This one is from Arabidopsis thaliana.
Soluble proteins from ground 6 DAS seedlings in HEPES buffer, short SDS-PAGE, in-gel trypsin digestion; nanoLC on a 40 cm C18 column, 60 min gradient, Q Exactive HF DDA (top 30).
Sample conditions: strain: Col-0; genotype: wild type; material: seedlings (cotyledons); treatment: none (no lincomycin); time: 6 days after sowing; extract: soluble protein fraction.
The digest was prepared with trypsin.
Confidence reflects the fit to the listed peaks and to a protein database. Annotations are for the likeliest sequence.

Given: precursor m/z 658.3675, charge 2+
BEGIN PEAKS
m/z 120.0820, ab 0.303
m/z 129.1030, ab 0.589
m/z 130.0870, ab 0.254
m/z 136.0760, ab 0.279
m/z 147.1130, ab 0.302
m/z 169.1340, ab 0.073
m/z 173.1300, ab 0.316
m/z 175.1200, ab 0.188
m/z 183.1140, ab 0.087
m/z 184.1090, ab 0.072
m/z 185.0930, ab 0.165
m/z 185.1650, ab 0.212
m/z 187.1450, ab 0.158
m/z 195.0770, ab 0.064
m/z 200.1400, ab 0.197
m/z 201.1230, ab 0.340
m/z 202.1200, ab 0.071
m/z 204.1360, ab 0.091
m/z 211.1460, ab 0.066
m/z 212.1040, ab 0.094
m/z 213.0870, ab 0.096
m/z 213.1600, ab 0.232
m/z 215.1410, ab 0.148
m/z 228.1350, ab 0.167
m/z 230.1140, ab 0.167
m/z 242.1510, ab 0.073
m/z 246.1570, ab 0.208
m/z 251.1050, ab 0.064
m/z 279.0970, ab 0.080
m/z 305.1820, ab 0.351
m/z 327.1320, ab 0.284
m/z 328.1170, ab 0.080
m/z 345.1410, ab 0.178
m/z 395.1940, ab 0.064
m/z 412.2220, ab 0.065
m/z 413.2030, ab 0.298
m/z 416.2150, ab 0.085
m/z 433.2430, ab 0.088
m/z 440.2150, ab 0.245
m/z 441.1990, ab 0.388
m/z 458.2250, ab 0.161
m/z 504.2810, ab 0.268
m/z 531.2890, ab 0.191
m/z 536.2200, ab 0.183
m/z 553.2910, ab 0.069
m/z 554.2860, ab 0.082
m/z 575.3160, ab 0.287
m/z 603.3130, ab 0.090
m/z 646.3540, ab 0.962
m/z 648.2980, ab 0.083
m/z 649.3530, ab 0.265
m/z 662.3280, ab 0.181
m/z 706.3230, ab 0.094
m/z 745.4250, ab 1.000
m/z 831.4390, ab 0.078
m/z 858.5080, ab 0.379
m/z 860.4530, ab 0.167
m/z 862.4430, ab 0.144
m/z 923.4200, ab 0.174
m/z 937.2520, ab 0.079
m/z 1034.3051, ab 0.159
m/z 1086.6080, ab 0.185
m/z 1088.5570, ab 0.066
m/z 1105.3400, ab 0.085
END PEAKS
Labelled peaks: 147.11 = y1, 204.14 = y2, 305.18 = y3, 433.24 = y4, 504.28 = y5, 575.32 = y6, 646.35 = y7, 745.43 = y8, 858.51 = y9, 1086.61 = y11, 230.11 = b2, 345.14 = b3, 458.23 = b4, 129.10 = y1-H2O, 130.09 = y1-NH3, 416.22 = y4-NH3, 212.10 = b2-H2O, 213.09 = b2-NH3, 327.13 = b3-H2O, 328.12 = b3-NH3, 440.22 = b4-H2O, 441.20 = b4-NH3, 554.29 = b5-NH3, 202.12 = a2, 649.35 = precursor-H2O++, 185.17 = LV-CO internal, 213.16 = LV internal, 242.15 = VAA internal
Peptide candidates:
#1 QTDLLVAAAQTGK - almost certain, 99%
Formula: C56H98N16O20
Precursor mass error: +4.6 ppm
Intensity explained: 59%
Backbone bonds with an ion: 11 of 12
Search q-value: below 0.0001
Measured neutral mass: 1314.720 Da
Order taken from the database: Q1-T2